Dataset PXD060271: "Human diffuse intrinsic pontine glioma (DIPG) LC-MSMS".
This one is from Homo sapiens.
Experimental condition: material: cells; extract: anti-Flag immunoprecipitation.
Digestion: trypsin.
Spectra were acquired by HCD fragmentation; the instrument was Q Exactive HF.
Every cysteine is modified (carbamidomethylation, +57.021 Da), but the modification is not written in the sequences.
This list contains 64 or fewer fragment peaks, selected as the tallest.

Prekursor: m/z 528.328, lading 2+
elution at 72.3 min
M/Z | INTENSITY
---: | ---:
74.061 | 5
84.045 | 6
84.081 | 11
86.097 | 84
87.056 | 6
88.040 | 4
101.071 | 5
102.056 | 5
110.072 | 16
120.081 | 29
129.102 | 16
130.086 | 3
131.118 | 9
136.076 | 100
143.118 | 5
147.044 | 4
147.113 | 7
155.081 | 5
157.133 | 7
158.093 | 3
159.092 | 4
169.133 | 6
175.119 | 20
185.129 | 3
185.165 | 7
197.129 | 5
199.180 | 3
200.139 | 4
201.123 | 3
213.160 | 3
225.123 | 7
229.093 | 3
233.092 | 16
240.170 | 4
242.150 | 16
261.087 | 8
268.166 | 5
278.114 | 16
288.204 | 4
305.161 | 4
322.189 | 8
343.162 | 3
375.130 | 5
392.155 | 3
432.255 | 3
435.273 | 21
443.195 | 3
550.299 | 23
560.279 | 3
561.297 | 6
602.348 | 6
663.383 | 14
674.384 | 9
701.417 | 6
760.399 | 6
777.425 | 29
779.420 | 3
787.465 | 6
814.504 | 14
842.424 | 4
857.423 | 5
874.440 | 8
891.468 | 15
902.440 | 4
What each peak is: 147.11 is y1+ +K; 602.35 is y6+; 701.42 is y7+ +V; 814.50 is y8+ +L; 242.15 is b2+ +LQ; 129.10 is y1-H2O+; 130.09 is y1-NH3+; 200.14 is y2-H2O+; 201.12 is y2-NH3+; 225.12 is b2-NH3+; 343.16 is int(EAAA); 84.05 is imm. E-H2O; 84.08 is imm. K-NH3; 86.10 is imm. L/I; 101.07 is imm. Q; 102.06 is imm. E
Top hit: LQLVLEAAAK (prob. 90%)
Modifications: none
Chemical formula: C48H86N12O14
Bonds covered: 4 of 9
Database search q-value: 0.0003
From protein: Serine/Arginine-related protein 53 (RSRC1, Q96IZ7)
Order not fixed by the main ion series: L1-Q2, L5-A9